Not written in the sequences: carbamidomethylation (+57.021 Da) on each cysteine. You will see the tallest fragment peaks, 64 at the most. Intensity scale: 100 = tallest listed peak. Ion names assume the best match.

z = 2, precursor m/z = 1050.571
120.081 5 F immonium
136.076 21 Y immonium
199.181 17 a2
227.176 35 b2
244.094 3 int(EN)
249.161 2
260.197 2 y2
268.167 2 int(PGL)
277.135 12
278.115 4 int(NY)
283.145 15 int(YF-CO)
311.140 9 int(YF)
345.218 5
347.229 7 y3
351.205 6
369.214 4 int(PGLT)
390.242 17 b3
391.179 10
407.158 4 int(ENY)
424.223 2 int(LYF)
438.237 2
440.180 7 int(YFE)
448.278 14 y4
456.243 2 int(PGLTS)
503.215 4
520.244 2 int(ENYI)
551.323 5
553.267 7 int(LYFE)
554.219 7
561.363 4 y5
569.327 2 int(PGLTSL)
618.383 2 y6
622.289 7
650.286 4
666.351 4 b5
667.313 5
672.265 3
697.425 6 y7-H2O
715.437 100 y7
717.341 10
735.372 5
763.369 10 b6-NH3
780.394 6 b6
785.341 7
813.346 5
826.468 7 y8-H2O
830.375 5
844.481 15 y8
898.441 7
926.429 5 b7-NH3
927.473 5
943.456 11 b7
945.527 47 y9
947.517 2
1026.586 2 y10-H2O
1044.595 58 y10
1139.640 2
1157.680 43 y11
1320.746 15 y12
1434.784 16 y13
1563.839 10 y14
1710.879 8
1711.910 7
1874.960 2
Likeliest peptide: ILYFENYIVTEPGLTSLK
How sure: secure
Runners-up: none in contention
Modifications: none; Explained intensity: 80%; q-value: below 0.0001; Protein match: DNA-directed RNA polymerase subunit beta' (rpoC, Q57CP9); Species: Brucella abortus; Measured neutral mass: 2099.127 Da; Order taken from the database: L17-K18

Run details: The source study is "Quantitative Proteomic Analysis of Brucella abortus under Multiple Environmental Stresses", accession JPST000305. The sample material stems from Brucella abortus. Conditions of this sample: strain: 104-M; material: cells. Digestion enzyme: trypsin. Mass spectrometer used: Q Exactive.